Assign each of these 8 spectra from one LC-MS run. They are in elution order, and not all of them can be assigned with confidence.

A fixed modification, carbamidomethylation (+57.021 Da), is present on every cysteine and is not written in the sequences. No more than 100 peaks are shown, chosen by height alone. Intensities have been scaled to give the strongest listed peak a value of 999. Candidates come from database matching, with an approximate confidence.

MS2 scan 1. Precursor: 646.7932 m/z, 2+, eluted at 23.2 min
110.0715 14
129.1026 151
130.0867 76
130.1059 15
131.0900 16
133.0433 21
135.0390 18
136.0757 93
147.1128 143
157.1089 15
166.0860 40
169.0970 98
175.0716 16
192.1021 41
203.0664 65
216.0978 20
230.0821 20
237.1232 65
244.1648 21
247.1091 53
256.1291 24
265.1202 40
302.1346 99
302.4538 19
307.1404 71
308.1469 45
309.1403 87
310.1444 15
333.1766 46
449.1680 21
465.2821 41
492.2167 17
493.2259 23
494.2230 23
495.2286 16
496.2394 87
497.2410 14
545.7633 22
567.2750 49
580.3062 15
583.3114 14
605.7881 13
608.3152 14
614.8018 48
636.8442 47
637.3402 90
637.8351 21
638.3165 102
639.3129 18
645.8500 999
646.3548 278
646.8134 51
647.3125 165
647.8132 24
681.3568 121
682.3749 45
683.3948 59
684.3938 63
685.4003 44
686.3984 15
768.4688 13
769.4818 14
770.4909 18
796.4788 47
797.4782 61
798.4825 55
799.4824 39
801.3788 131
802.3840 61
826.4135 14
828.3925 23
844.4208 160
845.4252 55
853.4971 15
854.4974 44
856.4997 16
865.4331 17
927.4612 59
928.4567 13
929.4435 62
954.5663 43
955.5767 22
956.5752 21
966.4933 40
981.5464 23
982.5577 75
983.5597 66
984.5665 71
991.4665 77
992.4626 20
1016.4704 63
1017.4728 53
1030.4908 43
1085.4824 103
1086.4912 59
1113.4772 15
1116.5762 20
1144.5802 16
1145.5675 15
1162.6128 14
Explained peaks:
m/z 844.42: y6
m/z 129.10: y1-H2O
m/z 147.11: y1
m/z 681.36: y5
m/z 302.13: b3
m/z 136.08: imm Y
m/z 496.24: y7++
m/z 991.47: y7
m/z 130.09: y1-NH3
m/z 203.07: b2
m/z 927.46: y7-CH4SO
m/z 845.43: y6 isotope
m/z 465.28: y3
m/z 545.76: y8++
m/z 449.17: b4
m/z 992.46: y7 isotope
m/z 131.09: y1-NH3 isotope
m/z 175.07: a2
m/z 130.11: y1-H2O isotope
m/z 580.31: y4
m/z 826.41: y6-H2O
m/z 928.46: y7-CH4SO isotope
Putative peptide: SDVM[+15.9949]YTDW[+3.9949]KK
Estimated confidence: 90%
Species: Homo sapiens
Precursor neutral mass: 1291.572 Da

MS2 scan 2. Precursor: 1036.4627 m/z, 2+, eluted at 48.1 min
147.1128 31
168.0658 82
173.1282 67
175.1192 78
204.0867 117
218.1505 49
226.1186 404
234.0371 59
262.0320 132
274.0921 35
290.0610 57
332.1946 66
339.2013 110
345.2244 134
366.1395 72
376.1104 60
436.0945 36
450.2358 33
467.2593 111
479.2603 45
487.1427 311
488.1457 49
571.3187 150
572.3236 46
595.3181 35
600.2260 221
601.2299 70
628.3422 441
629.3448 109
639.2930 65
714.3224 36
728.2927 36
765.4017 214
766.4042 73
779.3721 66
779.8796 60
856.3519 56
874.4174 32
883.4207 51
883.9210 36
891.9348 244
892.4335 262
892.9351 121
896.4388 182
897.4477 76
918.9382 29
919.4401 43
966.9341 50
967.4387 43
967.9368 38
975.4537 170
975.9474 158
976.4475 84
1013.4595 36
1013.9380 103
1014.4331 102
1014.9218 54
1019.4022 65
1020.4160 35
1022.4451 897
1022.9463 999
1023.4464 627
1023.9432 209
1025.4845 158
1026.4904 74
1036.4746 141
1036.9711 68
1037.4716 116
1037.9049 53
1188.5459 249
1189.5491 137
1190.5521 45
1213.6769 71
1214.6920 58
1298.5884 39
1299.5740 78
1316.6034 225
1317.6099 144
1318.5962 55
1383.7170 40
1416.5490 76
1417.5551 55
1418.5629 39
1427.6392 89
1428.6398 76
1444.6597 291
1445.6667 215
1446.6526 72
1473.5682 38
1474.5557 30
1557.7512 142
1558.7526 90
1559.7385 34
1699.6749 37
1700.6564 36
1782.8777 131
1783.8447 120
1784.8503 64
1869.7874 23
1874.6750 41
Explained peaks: none
Putative peptide: unassigned
Precursor neutral mass: 2070.911 Da

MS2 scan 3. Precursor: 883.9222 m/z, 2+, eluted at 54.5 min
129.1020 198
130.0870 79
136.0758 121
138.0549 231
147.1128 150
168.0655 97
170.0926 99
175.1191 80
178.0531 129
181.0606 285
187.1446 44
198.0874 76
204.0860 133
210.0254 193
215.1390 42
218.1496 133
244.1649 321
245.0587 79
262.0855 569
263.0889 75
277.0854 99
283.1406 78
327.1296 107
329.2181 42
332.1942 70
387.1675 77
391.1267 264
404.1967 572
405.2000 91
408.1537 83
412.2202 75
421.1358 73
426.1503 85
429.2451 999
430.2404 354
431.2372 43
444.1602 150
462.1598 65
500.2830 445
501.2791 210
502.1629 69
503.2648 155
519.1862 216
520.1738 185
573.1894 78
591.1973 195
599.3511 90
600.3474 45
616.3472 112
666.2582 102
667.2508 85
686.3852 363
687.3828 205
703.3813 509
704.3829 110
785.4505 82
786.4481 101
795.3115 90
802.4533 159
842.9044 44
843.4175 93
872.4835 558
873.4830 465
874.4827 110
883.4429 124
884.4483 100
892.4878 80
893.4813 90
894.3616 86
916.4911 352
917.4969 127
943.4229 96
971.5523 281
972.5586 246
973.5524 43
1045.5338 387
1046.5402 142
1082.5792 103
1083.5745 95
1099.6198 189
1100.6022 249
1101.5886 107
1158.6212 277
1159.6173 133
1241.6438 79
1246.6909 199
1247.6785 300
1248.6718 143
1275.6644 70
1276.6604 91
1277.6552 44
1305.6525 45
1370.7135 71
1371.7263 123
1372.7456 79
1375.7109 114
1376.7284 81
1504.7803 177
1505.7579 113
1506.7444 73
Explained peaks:
m/z 429.25: y4
m/z 262.09: b2
m/z 872.48: y9
m/z 873.48: y9 isotope
m/z 500.28: y5
m/z 686.39: y7
m/z 1247.68: y12
m/z 971.55: y10
m/z 391.13: b3
m/z 1100.60: y11
m/z 972.56: y10 isotope
m/z 519.19: b4
m/z 687.38: y7 isotope
m/z 129.10: y1-H2O
m/z 1504.78: y14
m/z 147.11: y1
m/z 1248.67: y12 isotope
m/z 218.15: y2
m/z 1375.71: y13
m/z 874.48: y9 2nd isotope
m/z 327.13: b3-CH4SO
m/z 1082.58: y11-H2O
m/z 666.26: b5
m/z 786.45: y8 isotope
m/z 1083.57: y11-H2O isotope
m/z 599.35: y6
m/z 894.36: b7
m/z 785.45: y8
m/z 130.09: y1-NH3
m/z 245.06: b2-NH3
m/z 283.14: APN internal
m/z 198.09: b2-CH4SO
m/z 412.22: y4-NH3
m/z 263.09: b2 isotope
m/z 332.19: y3
m/z 502.16: b4-NH3
Putative peptide: NM[+15.9949]EQFQ[+0.9840]VSVSVAPNAK isolated at M+1
Estimated confidence: 85%
Close rivals: NM[+15.9949]EQ[+0.9840]FQVSVSVAPNAK isolated at M+1 [5%]
Species: Homo sapiens
Precursor neutral mass: 1765.830 Da (M+1 peak)

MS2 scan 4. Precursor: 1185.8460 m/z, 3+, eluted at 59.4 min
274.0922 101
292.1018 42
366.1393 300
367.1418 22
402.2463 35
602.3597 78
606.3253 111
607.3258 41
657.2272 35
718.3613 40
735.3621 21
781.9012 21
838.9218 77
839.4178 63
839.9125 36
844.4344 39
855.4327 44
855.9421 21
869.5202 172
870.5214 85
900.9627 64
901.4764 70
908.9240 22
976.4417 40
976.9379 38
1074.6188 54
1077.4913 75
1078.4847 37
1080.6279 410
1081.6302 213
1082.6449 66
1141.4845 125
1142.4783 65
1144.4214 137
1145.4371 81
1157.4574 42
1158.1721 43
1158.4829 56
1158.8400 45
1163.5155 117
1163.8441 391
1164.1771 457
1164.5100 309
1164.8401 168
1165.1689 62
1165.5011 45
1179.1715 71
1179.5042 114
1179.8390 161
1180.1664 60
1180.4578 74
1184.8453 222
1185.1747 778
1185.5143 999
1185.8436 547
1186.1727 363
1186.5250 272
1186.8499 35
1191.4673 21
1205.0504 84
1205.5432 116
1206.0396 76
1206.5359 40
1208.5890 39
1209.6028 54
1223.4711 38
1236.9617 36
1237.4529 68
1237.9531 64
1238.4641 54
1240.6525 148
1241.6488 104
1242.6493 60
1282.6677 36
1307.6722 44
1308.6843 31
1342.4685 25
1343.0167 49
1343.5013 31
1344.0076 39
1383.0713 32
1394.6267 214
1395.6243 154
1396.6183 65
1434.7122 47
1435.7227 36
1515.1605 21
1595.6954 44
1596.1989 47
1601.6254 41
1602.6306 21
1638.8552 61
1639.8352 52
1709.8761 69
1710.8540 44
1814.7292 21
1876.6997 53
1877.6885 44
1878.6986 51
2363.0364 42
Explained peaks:
m/z 1185.51: parent+++
m/z 1185.84: parent+++ isotope
m/z 1080.63: y11
m/z 1186.17: parent+++ 2nd isotope
m/z 1081.63: y11 isotope
m/z 869.52: y9
m/z 1240.65: y12
m/z 1205.54: y24++ isotope
m/z 1241.65: y12 isotope
m/z 870.52: y9 isotope
m/z 1205.05: y24++
m/z 602.36: y6
m/z 838.92: y17++
m/z 1206.04: y24++ 2nd isotope
m/z 839.42: y17++ isotope
m/z 1242.65: y12 2nd isotope
m/z 1434.71: y14
m/z 976.44: y19++
m/z 1206.54: y24++ 3rd isotope
m/z 1344.01: b24++ isotope
m/z 976.94: y19++ isotope
m/z 839.91: y17++ 2nd isotope
m/z 1435.72: y14 isotope
m/z 402.25: y4
m/z 1343.50: b24++
m/z 781.90: y16++
Putative peptide: QCRPN[+0.9840]GMWDGETAVCDNGAGHCPNPGISLGAVR isolated at M+1
Estimated confidence: 70%
Close rivals: Q[+0.9840]CRPN[+0.9840]GMWDGETAVCDNGAGHCPNPGISLGAVR [5%]
Deamidation and a 13C precursor both add about 1 Da.
Precursor neutral mass: 3554.516 Da (M+1 peak)

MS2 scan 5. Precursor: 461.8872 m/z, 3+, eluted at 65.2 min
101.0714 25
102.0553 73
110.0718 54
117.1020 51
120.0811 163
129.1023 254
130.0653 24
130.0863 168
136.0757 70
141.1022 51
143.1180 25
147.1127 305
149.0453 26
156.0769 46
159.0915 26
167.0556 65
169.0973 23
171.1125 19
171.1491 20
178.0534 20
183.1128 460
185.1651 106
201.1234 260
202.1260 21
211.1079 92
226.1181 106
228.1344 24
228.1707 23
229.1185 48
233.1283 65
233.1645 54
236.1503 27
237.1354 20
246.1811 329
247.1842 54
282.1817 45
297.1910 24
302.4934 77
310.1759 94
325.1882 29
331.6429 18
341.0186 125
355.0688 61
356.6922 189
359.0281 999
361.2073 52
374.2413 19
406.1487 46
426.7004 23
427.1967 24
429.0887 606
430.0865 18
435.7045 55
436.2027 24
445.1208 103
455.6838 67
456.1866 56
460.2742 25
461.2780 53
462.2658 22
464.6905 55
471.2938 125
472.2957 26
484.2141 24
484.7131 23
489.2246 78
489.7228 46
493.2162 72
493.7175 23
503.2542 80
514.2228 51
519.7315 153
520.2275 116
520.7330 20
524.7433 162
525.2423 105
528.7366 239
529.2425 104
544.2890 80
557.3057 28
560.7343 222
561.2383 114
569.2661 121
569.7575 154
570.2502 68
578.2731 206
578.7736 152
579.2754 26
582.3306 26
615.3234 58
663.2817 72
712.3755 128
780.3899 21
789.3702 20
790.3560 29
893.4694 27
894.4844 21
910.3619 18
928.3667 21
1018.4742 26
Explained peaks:
m/z 246.18: y2
m/z 147.11: y1
m/z 201.12: a2
m/z 129.10: y1-H2O
m/z 528.74: y9++
m/z 578.27: y10++
m/z 130.09: y1-NH3
m/z 569.76: y10-NH3++
m/z 519.73: y9-H2O++
m/z 578.77: y10++ isotope
m/z 569.27: y10-H2O++
m/z 529.24: y9++ isotope
m/z 310.18: b3-H2O
m/z 211.11: b2-H2O
m/z 102.06: a1
m/z 493.22: y8++
m/z 247.18: y2 isotope
m/z 361.21: y3
m/z 229.12: b2
m/z 579.28: y10++ 2nd isotope
m/z 159.09: imm W
m/z 460.27: y4
m/z 484.21: y8-H2O++
m/z 228.17: y2-H2O
m/z 484.71: y8-H2O++ isotope
m/z 493.72: y8++ isotope
m/z 202.13: a2 isotope
Putative peptide: EVVADSVWVDVK and a calcium ion in place of two protons (+37.947 Da), position not fixed by the fragments
Estimated confidence: 90%
Precursor neutral mass: 1382.640 Da

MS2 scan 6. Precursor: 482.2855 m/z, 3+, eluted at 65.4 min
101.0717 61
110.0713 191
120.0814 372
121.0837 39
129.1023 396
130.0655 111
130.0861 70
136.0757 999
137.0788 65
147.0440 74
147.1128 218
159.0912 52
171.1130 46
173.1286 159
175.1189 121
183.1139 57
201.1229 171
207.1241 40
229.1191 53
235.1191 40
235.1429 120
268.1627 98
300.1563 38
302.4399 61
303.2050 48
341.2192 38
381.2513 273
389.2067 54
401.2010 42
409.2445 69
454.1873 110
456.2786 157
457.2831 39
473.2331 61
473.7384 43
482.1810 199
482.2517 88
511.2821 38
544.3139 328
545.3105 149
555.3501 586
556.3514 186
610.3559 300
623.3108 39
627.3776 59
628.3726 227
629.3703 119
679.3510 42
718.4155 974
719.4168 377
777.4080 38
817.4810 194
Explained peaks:
m/z 136.08: imm Y
m/z 718.42: y6
m/z 555.35: y5
m/z 129.10: y1-H2O
m/z 719.42: y6 isotope
m/z 610.36: b6-H2O
m/z 628.37: b6
m/z 147.11: y1
m/z 817.48: y7
m/z 556.35: y5 isotope
m/z 201.12: TV internal
m/z 173.13: TV-CO internal
m/z 456.28: b4
m/z 629.37: b6 isotope
m/z 130.09: y1-NH3
m/z 409.24: y7++
m/z 137.08: imm Y isotope
m/z 183.11: TV-H2O internal
m/z 229.12: DL internal
m/z 401.20: DLAT internal
m/z 457.28: b4 isotope
m/z 300.16: DLA internal
Putative peptide: VKDLATVYVD[-18.0106]VLK
Estimated confidence: 40%
Precursor neutral mass: 1443.835 Da

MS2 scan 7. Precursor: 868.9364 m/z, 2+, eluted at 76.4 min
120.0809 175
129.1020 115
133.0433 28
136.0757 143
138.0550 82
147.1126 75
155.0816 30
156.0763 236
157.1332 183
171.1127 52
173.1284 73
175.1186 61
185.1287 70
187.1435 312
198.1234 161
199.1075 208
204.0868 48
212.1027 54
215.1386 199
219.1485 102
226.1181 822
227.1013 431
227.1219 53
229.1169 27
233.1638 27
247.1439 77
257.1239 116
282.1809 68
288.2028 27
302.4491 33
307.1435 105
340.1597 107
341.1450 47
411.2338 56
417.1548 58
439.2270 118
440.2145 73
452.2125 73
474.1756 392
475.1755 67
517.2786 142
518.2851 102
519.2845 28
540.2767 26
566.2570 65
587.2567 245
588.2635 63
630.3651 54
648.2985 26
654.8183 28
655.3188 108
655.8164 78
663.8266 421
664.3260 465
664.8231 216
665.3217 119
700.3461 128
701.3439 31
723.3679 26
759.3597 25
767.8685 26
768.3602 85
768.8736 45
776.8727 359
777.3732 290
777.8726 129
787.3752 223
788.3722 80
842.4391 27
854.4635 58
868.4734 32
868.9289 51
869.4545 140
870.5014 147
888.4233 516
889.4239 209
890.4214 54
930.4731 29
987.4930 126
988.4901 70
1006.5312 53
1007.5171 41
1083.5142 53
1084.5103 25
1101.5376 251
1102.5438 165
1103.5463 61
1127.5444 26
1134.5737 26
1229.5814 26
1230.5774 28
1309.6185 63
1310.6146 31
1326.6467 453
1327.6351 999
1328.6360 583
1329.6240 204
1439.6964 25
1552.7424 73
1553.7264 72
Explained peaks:
m/z 1327.64: y12
m/z 226.12: PQ internal
m/z 1328.64: y12 isotope
m/z 888.42: y8
m/z 227.10: PQ[+0.9840] internal
m/z 474.18: y4
m/z 776.87: y14++
m/z 777.37: y14++ isotope
m/z 1101.54: y10
m/z 587.26: y5
m/z 156.08: y1
m/z 787.38: y7
m/z 889.42: y8 isotope
m/z 199.11: PQ[+0.9840]-CO internal
m/z 157.13: a2
m/z 1102.54: y10 isotope
m/z 198.12: PQ-CO internal
m/z 777.87: y14++ 2nd isotope
m/z 700.35: y6
m/z 987.49: y9
m/z 665.32: PQPQ[+0.9840]NV internal
m/z 257.12: y2
m/z 655.32: y12-H2O++
m/z 768.36: y14-NH3++
m/z 788.37: y7 isotope
m/z 655.82: y12-H2O++ isotope
m/z 1552.74: y14
m/z 440.21: PQ[+0.9840]NV internal
m/z 452.21: PQPQ[+0.9840] internal
m/z 988.49: y9 isotope
m/z 185.13: b2
m/z 282.18: b3
m/z 475.18: y4 isotope
m/z 566.26: PQPQ[+0.9840]N internal
m/z 588.26: y5 isotope
m/z 1309.62: y12-H2O
m/z 1103.55: y10 2nd isotope
m/z 417.15: y3
m/z 890.42: y8 2nd isotope
m/z 227.12: PQ internal isotope
m/z 1083.51: y10-H2O
m/z 171.11: LG internal
m/z 868.93: parent++
m/z 341.15: PQ[+0.9840]N internal
m/z 1310.61: y12-H2O isotope
m/z 701.34: y6 isotope
m/z 133.04: imm C(cam)
m/z 1230.58: y11
m/z 767.87: y14-H2O++
m/z 1084.51: y10-H2O isotope
Putative peptide: ALPQPQ[+0.9840]NVTSLLGCTH
Estimated confidence: 85%
Close rivals: ALPQ[+0.9840]PQNVTSLLGCTH [10%]
Localization is not certain.
Species: Homo sapiens
Precursor neutral mass: 1735.858 Da

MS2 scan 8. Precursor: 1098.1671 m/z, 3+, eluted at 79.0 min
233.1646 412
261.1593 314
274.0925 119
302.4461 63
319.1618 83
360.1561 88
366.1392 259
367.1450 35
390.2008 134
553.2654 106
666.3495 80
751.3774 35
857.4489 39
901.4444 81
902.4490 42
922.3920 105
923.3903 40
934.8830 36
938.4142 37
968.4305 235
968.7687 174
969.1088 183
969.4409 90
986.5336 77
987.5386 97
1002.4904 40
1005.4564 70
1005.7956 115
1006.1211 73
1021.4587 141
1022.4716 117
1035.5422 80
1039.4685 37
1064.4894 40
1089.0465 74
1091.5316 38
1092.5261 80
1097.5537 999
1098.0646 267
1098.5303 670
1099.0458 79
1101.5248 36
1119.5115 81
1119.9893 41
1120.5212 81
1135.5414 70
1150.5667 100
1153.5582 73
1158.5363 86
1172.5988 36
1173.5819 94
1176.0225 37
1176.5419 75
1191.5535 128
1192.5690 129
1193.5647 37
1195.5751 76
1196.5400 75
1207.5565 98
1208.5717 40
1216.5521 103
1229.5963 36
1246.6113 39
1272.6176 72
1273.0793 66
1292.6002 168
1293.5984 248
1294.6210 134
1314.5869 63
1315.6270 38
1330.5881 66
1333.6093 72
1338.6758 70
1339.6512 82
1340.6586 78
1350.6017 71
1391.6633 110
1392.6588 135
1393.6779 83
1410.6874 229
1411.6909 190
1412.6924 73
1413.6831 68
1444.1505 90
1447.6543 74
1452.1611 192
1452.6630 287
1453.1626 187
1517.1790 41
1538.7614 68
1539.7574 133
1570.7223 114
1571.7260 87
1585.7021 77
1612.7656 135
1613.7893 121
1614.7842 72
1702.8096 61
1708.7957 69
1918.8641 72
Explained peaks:
m/z 233.16: a2
m/z 261.16: b2
m/z 1452.66: b23++ isotope
m/z 968.43: y24+++
m/z 1410.69: y12
m/z 1452.16: b23++
m/z 1411.69: y12 isotope
m/z 1453.16: b23++ 2nd isotope
m/z 969.11: y24+++ 2nd isotope
m/z 968.77: y24+++ isotope
m/z 1392.66: y12-H2O
m/z 390.20: b3
m/z 1570.72: y13
m/z 553.27: y5
m/z 1150.57: y10
m/z 969.44: y24+++ 3rd isotope
m/z 360.16: PFD internal
m/z 1571.73: y13 isotope
m/z 1158.54: y19++
m/z 319.16: y3
m/z 1035.54: y9
m/z 666.35: y6
m/z 1585.70: b13
m/z 1412.69: y12 2nd isotope
Putative peptide: FLEPFDIDDHQ[+0.9840]QVHCPYDQLQIYAN[+0.9840]GK
Estimated confidence: 55%
Close rivals: FLEPFDIDDHQQ[+0.9840]VHCPYDQLQIYAN[+0.9840]GK [40%]
Localization is not certain.
Species: Homo sapiens
Precursor neutral mass: 3291.479 Da

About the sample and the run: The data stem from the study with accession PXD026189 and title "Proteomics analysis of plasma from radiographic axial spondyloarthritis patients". organism=Homo sapiens. Plasma proteomics of biologic-naive axial spondyloarthritis patients before and during treatment with the TNF inhibitor adalimumab, sampled at baseline, day 3-5, week 2 and week 14. Patients were classified as responders or non-responders by ASAS20 at week 14 to find markers of treatment effect and response. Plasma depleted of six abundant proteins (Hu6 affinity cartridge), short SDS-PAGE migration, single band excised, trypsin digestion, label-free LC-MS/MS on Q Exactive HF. Recorded for this sample: material: depleted plasma; treatment: adalimumab; clinical group: axial spondyloarthritis, non-responder. Digestion was done with trypsin. Instrument = Q Exactive HF.